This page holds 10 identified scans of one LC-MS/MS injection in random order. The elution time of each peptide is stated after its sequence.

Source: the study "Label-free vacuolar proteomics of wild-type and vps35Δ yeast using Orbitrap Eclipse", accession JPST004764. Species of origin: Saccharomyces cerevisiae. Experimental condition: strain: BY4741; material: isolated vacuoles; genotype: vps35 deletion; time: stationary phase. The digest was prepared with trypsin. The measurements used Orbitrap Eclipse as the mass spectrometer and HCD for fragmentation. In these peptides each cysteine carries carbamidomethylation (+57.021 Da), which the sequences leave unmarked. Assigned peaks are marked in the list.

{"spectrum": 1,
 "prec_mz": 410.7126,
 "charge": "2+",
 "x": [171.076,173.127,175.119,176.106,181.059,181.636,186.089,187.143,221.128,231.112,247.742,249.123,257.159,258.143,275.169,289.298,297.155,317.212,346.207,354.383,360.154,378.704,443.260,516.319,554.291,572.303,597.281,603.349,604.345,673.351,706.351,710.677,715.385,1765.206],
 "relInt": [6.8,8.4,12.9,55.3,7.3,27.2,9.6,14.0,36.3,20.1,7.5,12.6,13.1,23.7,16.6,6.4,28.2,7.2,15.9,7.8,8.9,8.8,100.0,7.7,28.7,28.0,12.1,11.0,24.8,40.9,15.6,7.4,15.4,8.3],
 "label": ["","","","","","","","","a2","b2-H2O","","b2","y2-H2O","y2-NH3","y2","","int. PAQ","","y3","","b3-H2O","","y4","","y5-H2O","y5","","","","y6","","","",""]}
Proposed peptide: FTEPAQK [0.99]
Eluted at 8.7 min

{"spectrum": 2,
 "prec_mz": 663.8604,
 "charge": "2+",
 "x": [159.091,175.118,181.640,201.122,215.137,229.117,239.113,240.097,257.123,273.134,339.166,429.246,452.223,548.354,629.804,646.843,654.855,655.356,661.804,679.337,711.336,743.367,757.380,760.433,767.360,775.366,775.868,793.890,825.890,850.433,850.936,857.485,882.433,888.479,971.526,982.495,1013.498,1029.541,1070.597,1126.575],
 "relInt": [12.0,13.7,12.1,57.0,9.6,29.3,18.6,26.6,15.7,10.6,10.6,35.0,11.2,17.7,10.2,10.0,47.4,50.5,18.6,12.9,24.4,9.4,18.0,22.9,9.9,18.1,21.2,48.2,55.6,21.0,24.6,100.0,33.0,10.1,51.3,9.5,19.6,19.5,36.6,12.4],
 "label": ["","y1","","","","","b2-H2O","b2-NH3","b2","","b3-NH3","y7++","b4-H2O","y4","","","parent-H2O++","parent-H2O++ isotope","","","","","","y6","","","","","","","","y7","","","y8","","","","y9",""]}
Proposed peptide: QQVNPPDFLLR [0.99]
Eluted at 45.6 min

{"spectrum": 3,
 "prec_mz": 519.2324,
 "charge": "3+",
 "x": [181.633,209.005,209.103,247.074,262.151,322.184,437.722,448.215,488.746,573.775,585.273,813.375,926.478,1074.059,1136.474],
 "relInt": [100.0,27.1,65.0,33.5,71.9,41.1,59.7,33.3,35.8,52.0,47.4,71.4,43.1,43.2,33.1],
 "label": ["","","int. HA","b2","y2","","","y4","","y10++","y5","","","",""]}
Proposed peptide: MDYGYIDIHADSR [0.99]
Eluted at 35.4 min

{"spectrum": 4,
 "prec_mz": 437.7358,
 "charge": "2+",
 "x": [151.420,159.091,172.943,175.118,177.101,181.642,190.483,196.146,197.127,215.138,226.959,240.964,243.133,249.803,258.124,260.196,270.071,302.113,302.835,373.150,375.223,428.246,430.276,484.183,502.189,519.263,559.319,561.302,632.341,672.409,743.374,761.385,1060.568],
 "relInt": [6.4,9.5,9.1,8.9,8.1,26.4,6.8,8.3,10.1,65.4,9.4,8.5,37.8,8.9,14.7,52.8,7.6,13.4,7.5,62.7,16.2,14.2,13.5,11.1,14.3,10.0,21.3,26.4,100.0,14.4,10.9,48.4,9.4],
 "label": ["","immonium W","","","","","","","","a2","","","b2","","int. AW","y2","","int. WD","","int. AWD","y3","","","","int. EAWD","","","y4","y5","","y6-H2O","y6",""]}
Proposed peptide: LEAWDIK [0.99]
Eluted at 31.8 min

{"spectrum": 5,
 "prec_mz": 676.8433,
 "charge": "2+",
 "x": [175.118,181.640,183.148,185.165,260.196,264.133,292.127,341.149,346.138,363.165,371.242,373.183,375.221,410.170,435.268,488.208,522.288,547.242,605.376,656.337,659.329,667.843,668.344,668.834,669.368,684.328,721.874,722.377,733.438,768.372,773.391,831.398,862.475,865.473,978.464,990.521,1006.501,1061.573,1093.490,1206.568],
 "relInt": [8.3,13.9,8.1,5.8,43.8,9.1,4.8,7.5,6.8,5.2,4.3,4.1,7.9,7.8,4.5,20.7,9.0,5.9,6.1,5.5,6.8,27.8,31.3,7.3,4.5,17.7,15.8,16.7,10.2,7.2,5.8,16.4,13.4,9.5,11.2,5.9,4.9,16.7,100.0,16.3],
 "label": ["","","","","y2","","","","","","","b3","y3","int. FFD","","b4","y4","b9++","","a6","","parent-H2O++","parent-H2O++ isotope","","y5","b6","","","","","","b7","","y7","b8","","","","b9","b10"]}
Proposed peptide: SERDPVFFDLK [0.99]
Eluted at 38.8 min

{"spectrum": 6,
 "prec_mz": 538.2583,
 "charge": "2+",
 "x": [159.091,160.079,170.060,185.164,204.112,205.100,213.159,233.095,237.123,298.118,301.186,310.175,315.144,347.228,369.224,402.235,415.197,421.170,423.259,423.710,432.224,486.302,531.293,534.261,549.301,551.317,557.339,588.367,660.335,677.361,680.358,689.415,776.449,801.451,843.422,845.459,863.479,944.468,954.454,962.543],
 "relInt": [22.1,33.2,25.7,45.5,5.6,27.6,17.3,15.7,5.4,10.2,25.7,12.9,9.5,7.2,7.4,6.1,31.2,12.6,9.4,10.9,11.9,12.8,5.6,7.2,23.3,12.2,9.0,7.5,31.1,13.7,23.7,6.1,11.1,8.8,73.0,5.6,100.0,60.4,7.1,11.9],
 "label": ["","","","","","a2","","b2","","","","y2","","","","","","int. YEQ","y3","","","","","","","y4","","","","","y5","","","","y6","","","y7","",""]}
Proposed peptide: MTYEQLYK [0.99]
Probably co-isolated: IVSSTGALSLK [z=2] - b2 213.16, y3 347.23, y6 588.37, y7 689.42, y8 776.45, y9 863.48, y10 962.54
Eluted at 27.5 min

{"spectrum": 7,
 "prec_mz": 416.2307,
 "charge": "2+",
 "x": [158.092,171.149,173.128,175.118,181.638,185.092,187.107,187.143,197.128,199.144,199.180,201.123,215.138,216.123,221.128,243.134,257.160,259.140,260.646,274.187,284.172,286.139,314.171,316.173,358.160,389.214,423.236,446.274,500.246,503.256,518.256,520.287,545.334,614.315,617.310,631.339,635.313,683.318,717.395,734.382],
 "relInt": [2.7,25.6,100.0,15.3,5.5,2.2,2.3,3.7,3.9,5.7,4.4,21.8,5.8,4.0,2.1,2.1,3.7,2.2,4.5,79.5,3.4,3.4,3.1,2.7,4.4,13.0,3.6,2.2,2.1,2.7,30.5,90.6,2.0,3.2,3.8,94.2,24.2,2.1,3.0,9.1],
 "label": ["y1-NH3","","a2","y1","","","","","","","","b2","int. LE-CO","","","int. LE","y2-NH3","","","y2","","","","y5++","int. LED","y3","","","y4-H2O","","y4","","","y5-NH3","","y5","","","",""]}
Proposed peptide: SLLEDVR [0.99]
Eluted at 26.5 min

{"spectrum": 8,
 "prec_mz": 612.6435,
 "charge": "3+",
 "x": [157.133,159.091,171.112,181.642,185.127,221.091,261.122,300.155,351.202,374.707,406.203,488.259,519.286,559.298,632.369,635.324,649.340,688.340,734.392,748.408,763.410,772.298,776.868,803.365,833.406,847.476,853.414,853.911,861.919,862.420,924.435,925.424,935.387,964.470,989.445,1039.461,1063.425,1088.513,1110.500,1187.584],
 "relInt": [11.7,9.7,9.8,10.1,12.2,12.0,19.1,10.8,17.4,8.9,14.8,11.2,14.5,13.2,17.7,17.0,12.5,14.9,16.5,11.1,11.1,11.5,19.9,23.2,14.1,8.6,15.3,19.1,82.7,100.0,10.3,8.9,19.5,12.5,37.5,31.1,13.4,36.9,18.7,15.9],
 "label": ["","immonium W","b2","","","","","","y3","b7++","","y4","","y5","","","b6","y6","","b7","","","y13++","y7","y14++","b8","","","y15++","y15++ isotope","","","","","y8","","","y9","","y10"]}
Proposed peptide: IGINNHVVWDEAHFGK [0.99]
Eluted at 36.6 min

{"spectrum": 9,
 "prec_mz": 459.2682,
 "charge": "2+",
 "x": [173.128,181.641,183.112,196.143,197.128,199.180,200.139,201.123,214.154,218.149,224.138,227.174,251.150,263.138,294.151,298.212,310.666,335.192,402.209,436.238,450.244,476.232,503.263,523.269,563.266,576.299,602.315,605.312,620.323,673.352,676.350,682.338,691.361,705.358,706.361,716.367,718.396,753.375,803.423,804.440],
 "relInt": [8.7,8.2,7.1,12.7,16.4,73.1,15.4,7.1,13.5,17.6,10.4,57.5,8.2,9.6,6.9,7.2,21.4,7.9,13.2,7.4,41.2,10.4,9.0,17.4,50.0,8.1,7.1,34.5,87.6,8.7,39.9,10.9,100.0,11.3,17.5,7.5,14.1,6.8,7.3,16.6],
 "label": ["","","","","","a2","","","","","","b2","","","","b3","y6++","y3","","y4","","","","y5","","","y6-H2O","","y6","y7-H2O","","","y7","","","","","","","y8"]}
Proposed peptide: LLAPSTSTK [0.99]
Eluted at 13.5 min

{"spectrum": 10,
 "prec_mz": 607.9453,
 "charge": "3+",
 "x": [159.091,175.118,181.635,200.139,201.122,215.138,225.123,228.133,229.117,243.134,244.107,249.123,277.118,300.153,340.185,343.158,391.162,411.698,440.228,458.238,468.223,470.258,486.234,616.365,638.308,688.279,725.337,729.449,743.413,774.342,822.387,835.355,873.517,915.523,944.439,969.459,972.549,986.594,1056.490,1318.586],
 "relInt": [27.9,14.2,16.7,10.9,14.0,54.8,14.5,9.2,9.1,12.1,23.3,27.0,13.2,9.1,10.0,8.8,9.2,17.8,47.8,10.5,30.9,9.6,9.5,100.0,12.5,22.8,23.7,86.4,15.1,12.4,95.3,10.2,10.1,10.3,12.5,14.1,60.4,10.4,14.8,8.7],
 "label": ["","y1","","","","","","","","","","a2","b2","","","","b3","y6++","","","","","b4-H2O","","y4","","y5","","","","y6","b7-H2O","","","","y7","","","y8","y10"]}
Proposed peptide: FENLDFSFPSYYHR [0.99]
Probably co-isolated: ELGWIGAEVIK [z=2] - b2 243.13, b3 300.15, y6 616.37, y7 729.45, y9 972.55
Eluted at 52.7 min